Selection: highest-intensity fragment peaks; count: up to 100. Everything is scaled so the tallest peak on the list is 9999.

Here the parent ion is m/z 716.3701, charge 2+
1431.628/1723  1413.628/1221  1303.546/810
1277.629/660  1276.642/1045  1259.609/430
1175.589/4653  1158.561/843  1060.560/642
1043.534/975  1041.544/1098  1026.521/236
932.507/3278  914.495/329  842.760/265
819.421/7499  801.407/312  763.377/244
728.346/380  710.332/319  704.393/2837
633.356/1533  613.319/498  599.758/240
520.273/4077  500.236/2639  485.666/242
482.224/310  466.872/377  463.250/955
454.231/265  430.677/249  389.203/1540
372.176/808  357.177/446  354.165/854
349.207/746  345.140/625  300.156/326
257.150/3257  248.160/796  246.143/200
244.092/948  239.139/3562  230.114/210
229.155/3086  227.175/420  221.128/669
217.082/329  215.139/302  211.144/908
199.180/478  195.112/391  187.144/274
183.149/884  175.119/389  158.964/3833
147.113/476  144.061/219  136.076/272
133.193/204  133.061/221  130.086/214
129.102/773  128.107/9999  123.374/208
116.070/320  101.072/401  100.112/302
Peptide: [Acetyl]-ITDQIDAIGNTTK - 80%
Measured neutral mass: 1430.726 Da
Marked peaks:
Imm-Q 101.072
a1+ 128.107
y1-H2O+ 129.102
y1-NH3+ 130.086
y1+ 147.113
internal-TD 217.082
a2+ 229.155
b2-H2O+ 239.139
internal-DQ 244.092
y2+ 248.160
b2+ 257.150
internal-IDA 300.156
internal-TDQ 345.140
y3+ 349.207
b3-H2O+ 354.165
internal-DQI 357.177
b3+ 372.176
y4+ 463.250
b4-H2O+ 482.224
b4+ 500.236
y5+ 520.273
b5+ 613.319
y6+ 633.356
y7+ 704.393
b6-H2O+ 710.332
b6+ 728.346
y8-H2O+ 801.407
y8+ 819.421
y9-H2O+ 914.495
y9+ 932.507
y10-NH3+ 1043.534
y10+ 1060.560
y11-NH3+ 1158.561
y11+ 1175.589
y12-NH3+ 1259.609
y12+ 1276.642

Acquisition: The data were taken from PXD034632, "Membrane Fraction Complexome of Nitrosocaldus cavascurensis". Source species: Candidatus Nitrosocaldus cavascurensis. The sample: material: cell membrane fraction; medium: freshwater medium with 1 mM ammonium chloride and 1 mM pyruvate; setting: bioreactor batch culture at 68 °C, pH 7.0; extract: n-dodecyl-beta-D-maltoside solubilized membrane proteins, blue-native PAGE gel bands. Cleavage enzyme: trypsin. Run on Q Exactive HF. Multiply charged fragments may be listed at their singly charged m/z, since the data were charge-deconvoluted.